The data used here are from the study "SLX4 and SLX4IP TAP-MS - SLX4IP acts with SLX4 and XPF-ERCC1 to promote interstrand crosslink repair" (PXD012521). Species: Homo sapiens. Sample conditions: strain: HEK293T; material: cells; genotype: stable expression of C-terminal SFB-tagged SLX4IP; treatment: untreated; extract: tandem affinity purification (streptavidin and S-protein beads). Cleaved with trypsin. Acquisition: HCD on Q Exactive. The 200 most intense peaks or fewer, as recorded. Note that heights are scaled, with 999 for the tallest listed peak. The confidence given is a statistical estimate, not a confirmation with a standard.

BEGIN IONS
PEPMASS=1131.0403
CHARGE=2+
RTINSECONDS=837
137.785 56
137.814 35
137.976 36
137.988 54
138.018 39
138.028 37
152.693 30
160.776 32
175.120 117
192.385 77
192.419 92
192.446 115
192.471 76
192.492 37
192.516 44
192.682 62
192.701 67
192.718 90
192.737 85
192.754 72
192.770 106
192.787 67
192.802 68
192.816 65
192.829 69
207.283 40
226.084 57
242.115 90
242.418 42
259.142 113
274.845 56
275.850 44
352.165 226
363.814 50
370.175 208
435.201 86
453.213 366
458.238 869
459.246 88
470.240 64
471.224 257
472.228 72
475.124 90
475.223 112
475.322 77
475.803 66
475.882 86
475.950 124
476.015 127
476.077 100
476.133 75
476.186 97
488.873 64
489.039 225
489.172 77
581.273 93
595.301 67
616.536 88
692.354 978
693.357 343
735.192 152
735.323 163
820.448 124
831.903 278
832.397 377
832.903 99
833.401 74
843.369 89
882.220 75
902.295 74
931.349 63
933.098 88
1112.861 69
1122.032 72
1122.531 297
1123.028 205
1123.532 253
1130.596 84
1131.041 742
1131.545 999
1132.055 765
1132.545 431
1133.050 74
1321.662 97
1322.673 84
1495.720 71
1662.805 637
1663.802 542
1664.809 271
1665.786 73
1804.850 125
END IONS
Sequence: (fo)-VNQTQPEDTSGQQKPHPGER [fairly confident, 90%]
Chemical formula: C92H145N31O36; Precursor mass error: +8.5 ppm; Cleavages seen: 10 of 19; Observed mass: 2260.066 Da
Peak assignments:
175.120  y1
242.115  b2
352.165  b3-H2O
370.175  b3
453.213  b4-H2O
458.238  y4
459.246  y4 13C
471.224  b4
472.228  b4 13C
581.273  b5-H2O
595.301  y5
692.354  y6
693.357  y6 13C
820.448  y7
831.903  y15^2+
832.397  y15^2+ 13C
832.903  y15^2+ 13C2
833.401  y15^2+ 13C3
1122.032  prec-H2O^2+
1122.531  prec-NH3^2+
1123.028  prec-NH3^2+ 13C
1123.532  prec-NH3^2+ 13C2
1131.041  prec^2+
1131.545  prec^2+ 13C
1132.055  prec^2+ 13C2
1321.662  y12
1322.673  y12 13C
1662.805  y15
1663.802  y15 13C
1664.809  y15 13C2